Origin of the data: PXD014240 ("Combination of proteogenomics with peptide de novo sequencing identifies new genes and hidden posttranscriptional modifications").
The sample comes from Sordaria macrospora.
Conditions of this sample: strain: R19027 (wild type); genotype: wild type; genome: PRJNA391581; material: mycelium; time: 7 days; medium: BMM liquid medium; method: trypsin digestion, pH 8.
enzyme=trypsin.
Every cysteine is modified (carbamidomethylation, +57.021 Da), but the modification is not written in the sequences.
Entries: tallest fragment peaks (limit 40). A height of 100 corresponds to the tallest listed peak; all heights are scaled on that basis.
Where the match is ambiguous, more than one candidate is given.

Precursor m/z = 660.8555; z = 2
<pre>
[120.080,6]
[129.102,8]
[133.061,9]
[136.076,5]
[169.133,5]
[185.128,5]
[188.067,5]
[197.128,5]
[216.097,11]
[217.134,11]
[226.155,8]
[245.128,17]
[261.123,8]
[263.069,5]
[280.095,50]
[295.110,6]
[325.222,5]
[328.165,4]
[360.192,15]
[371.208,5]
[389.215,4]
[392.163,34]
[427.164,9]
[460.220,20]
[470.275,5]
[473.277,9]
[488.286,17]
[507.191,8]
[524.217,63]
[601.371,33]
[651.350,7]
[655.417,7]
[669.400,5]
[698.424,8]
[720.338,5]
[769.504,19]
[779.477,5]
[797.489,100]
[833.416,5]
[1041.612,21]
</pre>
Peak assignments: 133.061 [y1+ +N]; 280.095 [y2+ +M(ox)]; 427.164 [y3+ +F]; 524.217 [y4+ +P]; 720.338 [y6+ +PV]; 833.416 [y7+ +L]; 226.155 [b2+ +KP]; 389.215 [b3+ +Y]; 488.286 [b4+ +V]; 601.371 [b5+ +L]; 698.424 [b6+ +P]; 797.489 [b7+ +V]; 1041.612 [b9+ +PF]; 216.097 [y2-CH4SO+]; 263.069 [y2-NH3+]; 460.220 [y4-CH4SO+]; 507.191 [y4-NH3+]; 371.208 [b3-H2O+]; 470.275 [b4-H2O+]; 779.477 [b7-H2O+]; 169.133 [int. PV-CO]; 197.128 [int. PV]; 217.134 [int. PF-CO]; 245.128 [int. PF]; 261.123 [int. PY]; 295.110 [int. FM(ox)]; 360.192 [int. PYV]; 392.163 [int. PFM(ox)]; 473.277 [int. PYVL]; 669.400 [int. PYVLPV]; 120.080 [F immonium]; 136.076 [Y immonium]
Hits:
1. KPYVLPVPFM(ox)N (high)
Mods: oxidation on M10; Formula: C64H97N13O15S; Monoisotopic mass: 1319.6948 Da; Precursor mass error: +1.3 ppm; Matched intensity: 89%; Backbone bonds with an ion: 9 of 10; Species: Sordaria macrospora; Peptide ends: one end was not made by the enzyme; Order not fixed by the main ion series: K1-P2